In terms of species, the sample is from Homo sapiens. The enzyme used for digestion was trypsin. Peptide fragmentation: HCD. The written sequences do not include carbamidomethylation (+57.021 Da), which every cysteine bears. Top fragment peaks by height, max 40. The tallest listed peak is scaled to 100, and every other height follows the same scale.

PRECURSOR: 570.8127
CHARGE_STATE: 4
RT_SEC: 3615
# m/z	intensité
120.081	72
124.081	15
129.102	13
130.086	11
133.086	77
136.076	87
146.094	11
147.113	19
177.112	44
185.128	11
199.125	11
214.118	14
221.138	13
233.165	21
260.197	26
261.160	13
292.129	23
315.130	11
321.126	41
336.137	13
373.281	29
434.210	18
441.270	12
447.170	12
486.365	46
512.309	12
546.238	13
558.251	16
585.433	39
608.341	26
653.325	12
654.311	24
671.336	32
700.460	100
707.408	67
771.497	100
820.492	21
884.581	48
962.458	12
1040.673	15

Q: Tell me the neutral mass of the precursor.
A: 2279.222 Da, which is the difference m/z − 1.00728 multiplied by 4.

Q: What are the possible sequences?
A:
- VNEASGLYQMFGVLADVILLK (confidence 0.99)

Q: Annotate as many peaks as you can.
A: y7 (771.497), y6 (700.460), immonium Y (136.076), immonium F (120.081), y8 (884.581), y4 (486.365), y5 (585.433), b7 (671.336), y3 (373.281), y2 (260.197), b7-NH3 (654.311), int(YQ) (292.129), y1 (147.113), b6 (558.251), y10 (1040.673), b2 (214.118), int(MFG) (336.137), y1-H2O (129.102), int(DVIL) (441.270), b7-H2O (653.325), b9 (962.458), int(NEA) (315.130), int(LA) (185.128), y1-NH3 (130.086)